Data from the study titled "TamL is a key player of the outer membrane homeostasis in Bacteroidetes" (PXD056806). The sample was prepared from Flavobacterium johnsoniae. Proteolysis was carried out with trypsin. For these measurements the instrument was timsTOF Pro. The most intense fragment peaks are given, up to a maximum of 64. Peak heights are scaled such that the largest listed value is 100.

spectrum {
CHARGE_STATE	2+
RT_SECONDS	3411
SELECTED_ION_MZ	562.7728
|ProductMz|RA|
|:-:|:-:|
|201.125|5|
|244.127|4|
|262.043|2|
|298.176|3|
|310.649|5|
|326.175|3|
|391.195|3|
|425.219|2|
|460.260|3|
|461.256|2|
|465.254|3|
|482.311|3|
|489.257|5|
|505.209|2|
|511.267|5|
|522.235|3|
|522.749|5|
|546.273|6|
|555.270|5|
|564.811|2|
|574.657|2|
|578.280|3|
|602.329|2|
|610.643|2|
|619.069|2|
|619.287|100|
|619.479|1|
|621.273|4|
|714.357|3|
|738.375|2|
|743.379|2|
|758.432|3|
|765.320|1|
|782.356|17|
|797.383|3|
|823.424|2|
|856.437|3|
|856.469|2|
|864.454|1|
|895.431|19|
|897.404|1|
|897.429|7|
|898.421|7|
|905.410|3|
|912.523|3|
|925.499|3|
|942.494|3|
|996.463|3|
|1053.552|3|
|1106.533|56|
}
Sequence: QTLYPMTDR (99%)
Modifications: none
Formula: C48H77N13O16S
Calculated monoisotopic mass: 1123.5332 Da
Precursor mass error: -1.9 ppm
Explained intensity: 46%
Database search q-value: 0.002
Protein: YaiO beta-barrel domain-containing protein (Fjoh_3923, A5FCY8)
Protein positions: 79-87
Species: Flavobacterium johnsoniae
Specificity: one end was not made by the enzyme
Explained peaks:
326.175  b3-NH3
391.195  y3
505.209  y4-NH3
522.235  y4
619.287  y5
765.320  y6-NH3
782.356  y6
895.431  y7
996.463  y8